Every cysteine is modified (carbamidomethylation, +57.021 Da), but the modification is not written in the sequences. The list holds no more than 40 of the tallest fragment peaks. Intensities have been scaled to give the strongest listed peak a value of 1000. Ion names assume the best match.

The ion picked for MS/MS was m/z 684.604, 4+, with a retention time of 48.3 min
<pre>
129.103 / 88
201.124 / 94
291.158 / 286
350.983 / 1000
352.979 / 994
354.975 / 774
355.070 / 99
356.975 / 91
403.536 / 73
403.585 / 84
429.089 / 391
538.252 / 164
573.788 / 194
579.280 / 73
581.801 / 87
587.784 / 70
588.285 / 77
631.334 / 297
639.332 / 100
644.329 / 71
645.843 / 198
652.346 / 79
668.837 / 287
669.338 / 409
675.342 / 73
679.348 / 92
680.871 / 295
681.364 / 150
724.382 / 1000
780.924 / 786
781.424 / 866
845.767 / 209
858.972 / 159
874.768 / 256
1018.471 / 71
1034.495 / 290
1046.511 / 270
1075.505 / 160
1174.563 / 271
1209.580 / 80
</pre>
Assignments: 201.124 is b2, 538.252 is b10++, 579.280 is b11-NH3++, 581.801 is y9++, 587.784 is b11++, 588.285 is b11++ 13C, 631.334 is y10++, 644.329 is b12++, 680.871 is y11++, 724.382 is y12++, 780.924 is y13++, 781.424 is y13++ 13C, 858.972 is y15++, 1018.471 is b9, 1034.495 is y8, 1075.505 is b10, 1174.563 is b11
Shortlist:
  ISTDKETNEGVLSVVKPLNYEENR via the M+1 peak | strong
Intensity explained: 43%
Source protein: Desmocollin-3 (DSC3, Q14574)
Protein positions: 406-429
Organism: Homo sapiens
Observed mass: 2734.387 Da (M+1 peak)
Order taken from the database: I1-S2, T3-E9, P17-R24

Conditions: Species of origin: Homo sapiens. Digest: trypsin. Fragmentation technique: HCD.